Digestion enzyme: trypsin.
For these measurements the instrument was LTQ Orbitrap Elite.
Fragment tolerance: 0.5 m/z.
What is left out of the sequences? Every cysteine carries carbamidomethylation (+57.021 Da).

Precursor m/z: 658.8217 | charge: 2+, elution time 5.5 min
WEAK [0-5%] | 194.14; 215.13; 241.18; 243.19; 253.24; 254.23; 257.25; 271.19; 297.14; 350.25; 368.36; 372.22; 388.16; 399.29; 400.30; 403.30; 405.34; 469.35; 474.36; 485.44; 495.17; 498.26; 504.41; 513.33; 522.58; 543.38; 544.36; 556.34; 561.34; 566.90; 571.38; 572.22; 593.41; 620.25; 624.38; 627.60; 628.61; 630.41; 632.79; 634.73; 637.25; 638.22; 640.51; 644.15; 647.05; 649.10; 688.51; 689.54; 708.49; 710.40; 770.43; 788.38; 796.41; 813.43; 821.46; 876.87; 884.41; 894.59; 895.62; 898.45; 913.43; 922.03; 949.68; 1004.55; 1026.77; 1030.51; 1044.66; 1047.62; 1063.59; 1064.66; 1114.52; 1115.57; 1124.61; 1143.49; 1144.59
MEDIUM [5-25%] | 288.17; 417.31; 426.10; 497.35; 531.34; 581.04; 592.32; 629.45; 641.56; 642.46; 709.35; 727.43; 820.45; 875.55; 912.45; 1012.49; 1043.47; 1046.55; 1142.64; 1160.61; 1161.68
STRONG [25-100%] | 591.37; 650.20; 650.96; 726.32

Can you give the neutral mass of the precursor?
Multiplying (m/z − 1.00728) by 2 gives a neutral mass of 1315.629 Da.

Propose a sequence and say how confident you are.
RPNEGGDSVMVR
Est. probability: 99%

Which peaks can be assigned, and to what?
{"b(2)": 254.23, "y(2)-17": 257.25, "y(3)": 405.34, "b(4)": 497.35, "b(4) iso1": 498.26, "y(5)": 591.37, "y(5) iso1": 592.32, "p-18^2": 650.20, "b(7)-17": 709.35, "b(7)-17 iso1": 710.40, "b(7)": 726.32, "b(7) iso1": 727.43, "b(8)": 813.43, "y(8)": 820.45, "y(8) iso1": 821.46, "a(9)": 884.41, "b(9)": 912.45, "b(9) iso1": 913.43, "b(10)": 1043.47, "b(10) iso1": 1044.66, "y(10)-17": 1046.55, "y(10)-17 iso1": 1047.62, "y(10)": 1063.59, "y(10) iso1": 1064.66, "a(11)": 1114.52, "b(11)": 1142.64, "y(11)": 1160.61, "y(11) iso1": 1161.68}